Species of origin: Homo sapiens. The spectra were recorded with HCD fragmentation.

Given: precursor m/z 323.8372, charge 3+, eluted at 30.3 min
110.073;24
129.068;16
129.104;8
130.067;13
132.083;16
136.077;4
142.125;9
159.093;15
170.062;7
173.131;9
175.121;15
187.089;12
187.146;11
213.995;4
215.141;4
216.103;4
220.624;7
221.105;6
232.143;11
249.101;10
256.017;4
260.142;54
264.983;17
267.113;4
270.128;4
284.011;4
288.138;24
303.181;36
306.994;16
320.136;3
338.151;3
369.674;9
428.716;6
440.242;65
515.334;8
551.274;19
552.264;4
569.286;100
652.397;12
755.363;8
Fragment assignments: 110.073 = H immonium; 129.068 = int AG; 159.093 = W immonium; 175.121 = y1; 187.146 = a2; 215.141 = b2; 220.624 = y4(2+); 232.143 = y2; 249.101 = int EH-H2O; 260.142 = int TW-CO; 267.113 = int EH; 270.128 = int TW-H2O; 288.138 = int TW; 303.181 = y3; 320.136 = int EHA-H2O; 338.151 = int EHA; 369.674 = y6-NH3(2+); 428.716 = y7(2+); 440.242 = y4; 551.274 = y5-H2O; 552.264 = y5-NH3; 569.286 = y5; 755.363 = y6
Putative peptide: ITWEHAGR (99%)
Bonds covered: 7 of 7
Precursor neutral mass: 968.490 Da
Order not fixed by the main ion series: none